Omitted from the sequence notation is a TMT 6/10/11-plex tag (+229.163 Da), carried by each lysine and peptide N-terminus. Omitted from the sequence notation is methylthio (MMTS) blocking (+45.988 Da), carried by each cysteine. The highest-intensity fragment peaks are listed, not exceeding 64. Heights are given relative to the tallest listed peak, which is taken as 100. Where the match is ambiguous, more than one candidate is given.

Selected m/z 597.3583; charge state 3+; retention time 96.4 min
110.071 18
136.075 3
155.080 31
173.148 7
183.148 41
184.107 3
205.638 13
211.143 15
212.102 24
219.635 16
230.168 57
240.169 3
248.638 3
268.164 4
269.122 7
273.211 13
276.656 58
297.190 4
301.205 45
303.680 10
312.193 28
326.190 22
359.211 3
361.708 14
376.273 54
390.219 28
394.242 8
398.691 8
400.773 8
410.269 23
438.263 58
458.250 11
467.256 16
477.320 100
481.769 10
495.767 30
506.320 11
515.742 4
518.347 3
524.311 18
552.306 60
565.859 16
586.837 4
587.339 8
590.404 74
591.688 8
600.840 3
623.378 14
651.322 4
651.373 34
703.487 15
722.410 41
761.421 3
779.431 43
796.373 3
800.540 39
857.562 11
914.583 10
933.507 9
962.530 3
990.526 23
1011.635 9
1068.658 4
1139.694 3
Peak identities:
m/z 477.320: y2
m/z 590.404: y3
m/z 552.306: b3
m/z 276.656: b3++
m/z 438.263: b2
m/z 230.168: intact tag
m/z 376.273: y1
m/z 301.205: b1
m/z 779.431: b6
m/z 183.148: int PI-CO
m/z 722.410: b5
m/z 800.540: y5
m/z 651.373: b4
m/z 155.080: int GP
m/z 495.767: b9++
m/z 390.219: b6++
m/z 212.102: int GPG
m/z 410.269: a2
m/z 990.526: b9
m/z 326.190: b4++
m/z 110.071: imm. H
m/z 524.311: a3
m/z 219.635: b2++
m/z 467.256: b8++
m/z 703.487: y4
m/z 211.143: int PI
m/z 623.378: a4
m/z 361.708: b5++
m/z 273.211: a1
m/z 857.562: y6
m/z 458.250: b8-H2O++
m/z 506.320: y8++
m/z 914.583: y7
m/z 933.507: b8
m/z 1011.635: y8
m/z 400.773: y5++
m/z 591.688: parent-NH3+++
m/z 269.122: int GPGG
m/z 1068.658: y9
m/z 268.164: int GPI
m/z 1139.694: y10
m/z 600.840: b11++
m/z 962.530: a9
m/z 761.421: b6-H2O
Best candidate: AHNVAGPGGPIITK (near certain, 99%)
Mods: only the fixed ones; Molecular formula: C75[13C]8H138N20[15N]2O21; Precursor error: -4.8 ppm; Share of listed intensity explained: 89%; Protein: Myosin-binding protein C, cardiac-type (Mybpc3, P56741); Measured neutral mass: 1789.053 Da; Residues whose order the peaks leave open: none

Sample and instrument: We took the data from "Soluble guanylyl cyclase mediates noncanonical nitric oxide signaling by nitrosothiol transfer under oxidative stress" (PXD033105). Organisms in this study: Mus musculus and Rattus norvegicus. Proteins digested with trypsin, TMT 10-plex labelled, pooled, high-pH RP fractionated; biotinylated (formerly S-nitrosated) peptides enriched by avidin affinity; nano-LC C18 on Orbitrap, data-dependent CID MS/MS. The peptides come from proteins digested with trypsin. Data were collected on Q Exactive HF.